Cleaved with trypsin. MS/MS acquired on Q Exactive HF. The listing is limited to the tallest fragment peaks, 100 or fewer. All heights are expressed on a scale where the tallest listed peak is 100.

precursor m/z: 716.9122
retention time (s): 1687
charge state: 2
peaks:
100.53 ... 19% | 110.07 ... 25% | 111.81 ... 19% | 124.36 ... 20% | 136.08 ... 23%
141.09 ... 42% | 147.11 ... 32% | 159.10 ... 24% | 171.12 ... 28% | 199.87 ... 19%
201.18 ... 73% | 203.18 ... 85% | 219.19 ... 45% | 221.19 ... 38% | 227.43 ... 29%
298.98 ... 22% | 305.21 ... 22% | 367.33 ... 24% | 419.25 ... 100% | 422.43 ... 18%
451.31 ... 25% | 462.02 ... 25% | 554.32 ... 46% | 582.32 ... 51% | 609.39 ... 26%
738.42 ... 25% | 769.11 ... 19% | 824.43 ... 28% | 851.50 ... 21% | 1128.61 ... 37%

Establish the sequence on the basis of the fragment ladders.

The 2+ precursor at m/z 716.9122 corresponds to a neutral mass of 1431.810 Da.

The y ladder begins at 19.018 (water plus a proton) and is read from the C-terminus:
y1 451.31: +432.29 = K(+304.21)
y3 609.39: +158.08 = possibly A + S, or G + T
y4 738.42: +129.03 = E
y5 851.50: +113.08 = L/I
Last y ion to MH+: 581.32 = possibly N + Y, after taking off the terminal +304.21

b series, reading in from the N-terminus, initial value a proton (1.007):
b1 419.25: +418.24 = N with the terminal +304.21
b2 582.32: +163.07 = Y
b4 824.43: +242.11 = possibly E + L/I, or N + Q
Subtract the last b ion from the whole peptide (MH+, less water): 590.38 = a gap of unknown composition

From these steps alone: (itraq8)-NYLE(158.08 Da)K(itraq8). Read L as L or I.

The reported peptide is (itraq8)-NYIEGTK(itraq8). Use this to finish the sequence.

158.08 Da is GT, whose residues add up to 158.069.
Total: 1431.818 Da calculated, 1431.810 Da from the precursor.

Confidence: 98%
Explained peaks: 136.08 -> immonium Y; 419.25 -> b1; 451.31 -> y1; 554.32 -> a2; 582.32 -> b2; 609.39 -> y3; 738.42 -> y4; 824.43 -> b4; 851.50 -> y5